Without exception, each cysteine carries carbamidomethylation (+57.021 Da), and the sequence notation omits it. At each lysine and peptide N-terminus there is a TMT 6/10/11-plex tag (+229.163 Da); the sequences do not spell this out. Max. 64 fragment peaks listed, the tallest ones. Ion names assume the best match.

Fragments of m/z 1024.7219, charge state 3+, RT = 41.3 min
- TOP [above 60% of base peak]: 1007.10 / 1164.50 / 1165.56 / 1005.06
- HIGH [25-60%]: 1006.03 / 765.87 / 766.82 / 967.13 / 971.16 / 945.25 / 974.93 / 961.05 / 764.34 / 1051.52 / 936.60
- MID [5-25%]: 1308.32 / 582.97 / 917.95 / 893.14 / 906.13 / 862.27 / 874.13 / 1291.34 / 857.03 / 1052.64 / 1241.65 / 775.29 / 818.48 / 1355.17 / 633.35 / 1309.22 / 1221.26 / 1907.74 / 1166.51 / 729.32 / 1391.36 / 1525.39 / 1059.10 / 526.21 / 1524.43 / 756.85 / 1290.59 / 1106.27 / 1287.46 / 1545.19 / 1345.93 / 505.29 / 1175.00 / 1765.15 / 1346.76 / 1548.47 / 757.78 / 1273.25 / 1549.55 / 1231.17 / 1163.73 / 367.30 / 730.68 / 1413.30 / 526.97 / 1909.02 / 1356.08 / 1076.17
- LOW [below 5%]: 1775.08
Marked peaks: b2+ = 505.29 | b7++ = 526.21 | b8++ = 582.97 | b3+ = 633.35 | b4+ = 764.34 | b12-H2O++ = 765.87 | b12++ = 775.29 | b13++ = 818.48 | y7+ = 862.27 | b14-H2O++ = 874.13 | y8-H3PO4+ = 893.14 | b6+ = 936.60 | b7+ = 1051.52 | b7+ 13C = 1052.64 | b18++ = 1106.27 | b8+ = 1164.50 | b8+ 13C = 1165.56 | y10+ = 1221.26 | b21-H3PO4++ = 1241.65 | b21++ = 1290.59 | y11+ = 1308.32 | y11+ 13C = 1309.22 | b22++ = 1355.17 | y13+ = 1524.43 | y13+ 13C = 1525.39
Candidates, best first:
1. FQQMGDDLPESASESTEES[Phospho]DSEDDD [low]
2. FQQMGDDLPESASESTEESDS[Phospho]EDDD [very low]

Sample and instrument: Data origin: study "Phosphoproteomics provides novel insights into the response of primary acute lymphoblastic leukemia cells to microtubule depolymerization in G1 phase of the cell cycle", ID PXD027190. Sample source (organism): Homo sapiens. The study asks which protein expression and phosphorylation changes follow microtubule depolymerization by vincristine in G1-phase primary acute lymphoblastic leukemia cells. Elutriated G1 cells were treated with vehicle or vincristine for 12 h, with or without palbociclib pretreatment to block death induction, in biological triplicate and measured by TMT-multiplexed phosphoproteomics and total proteomics. Experimental condition: strain: ALL-5 primary acute lymphoblastic leukemia cells; material: cells (G1 phase, elutriated); health: acute lymphoblastic leukemia; medium: Iscove's Modified Dulbecco's Medium with supplements; extract: phosphopeptide enriched (TiO2 and Fe-NTA). Digestion of the proteins employed trypsin. MS/MS acquired on Orbitrap Fusion Lumos. Fragment tolerance: 0.5 m/z.